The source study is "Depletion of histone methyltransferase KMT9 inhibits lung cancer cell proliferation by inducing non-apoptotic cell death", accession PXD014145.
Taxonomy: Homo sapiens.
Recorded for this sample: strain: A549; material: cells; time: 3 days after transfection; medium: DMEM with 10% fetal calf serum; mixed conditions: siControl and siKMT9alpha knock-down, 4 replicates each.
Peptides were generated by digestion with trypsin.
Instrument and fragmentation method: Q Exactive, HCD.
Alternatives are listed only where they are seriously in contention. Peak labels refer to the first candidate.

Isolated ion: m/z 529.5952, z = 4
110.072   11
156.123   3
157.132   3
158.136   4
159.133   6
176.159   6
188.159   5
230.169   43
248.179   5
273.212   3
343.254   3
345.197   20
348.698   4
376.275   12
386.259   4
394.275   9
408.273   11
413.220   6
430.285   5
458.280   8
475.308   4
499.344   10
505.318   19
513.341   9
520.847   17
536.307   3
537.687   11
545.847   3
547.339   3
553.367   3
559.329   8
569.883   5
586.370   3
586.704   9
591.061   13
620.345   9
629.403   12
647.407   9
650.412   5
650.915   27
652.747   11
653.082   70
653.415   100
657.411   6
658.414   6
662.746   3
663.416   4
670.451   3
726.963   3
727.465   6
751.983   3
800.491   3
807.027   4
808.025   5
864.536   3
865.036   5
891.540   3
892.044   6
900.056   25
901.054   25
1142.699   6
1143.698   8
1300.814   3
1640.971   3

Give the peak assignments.
230.169 (whole tag) | 345.197 (b1) | 376.275 (y1) | 408.273 (b3(2+)) | 430.285 (a2) | 458.280 (b2) | 499.344 (b7(3+)) | 505.318 (y2) | 513.341 (b5(2+)) | 537.687 (b8(3+)) | 545.847 (y5(2+)) | 553.367 (y8(3+)) | 569.883 (b6(2+)) | 591.061 (y9(3+)) | 620.345 (y3) | 650.915 (y7(2+)) | 1300.814 (y7)

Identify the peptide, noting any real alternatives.
[TMT6plex]-DIK[TMT6plex]PIIK[TMT6plex]DEK[TMT6plex]
Confidence in the match: almost certain

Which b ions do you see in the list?
b1, b2, b3, b5, b6, b7 and b8.